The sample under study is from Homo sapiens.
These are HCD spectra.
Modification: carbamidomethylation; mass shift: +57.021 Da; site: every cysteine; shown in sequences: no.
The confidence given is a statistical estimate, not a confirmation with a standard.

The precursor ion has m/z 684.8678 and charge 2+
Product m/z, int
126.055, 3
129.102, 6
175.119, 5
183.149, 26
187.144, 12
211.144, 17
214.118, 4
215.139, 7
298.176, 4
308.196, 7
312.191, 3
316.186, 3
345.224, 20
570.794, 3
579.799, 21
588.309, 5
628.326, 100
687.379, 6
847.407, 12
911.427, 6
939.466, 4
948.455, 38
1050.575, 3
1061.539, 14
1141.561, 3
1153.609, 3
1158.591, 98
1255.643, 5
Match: IPPITCVQN(+0.98)GLR
Probability correct: 95%
Modified residues: deamidation on N9
Calculated monoisotopic mass: 1367.7231 Da
Intensity explained: 92%
Species: Homo sapiens
Observed mass: 1367.721 Da
Fragment ions: 628.326 (y11++), 1158.591 (y10), 948.455 (y8), 183.149 (a2), 579.799 (y10++), 345.224 (y3), 211.144 (b2), 1061.539 (y9), 187.144 (int IT-CO), 847.407 (y7), 215.139 (int IT), 308.196 (b3), 687.379 (y6), 175.119 (y1), 588.309 (y5), 1255.643 (y11), 312.191 (int PIT), 1141.561 (y10-NH3), 570.794 (y10-H2O++)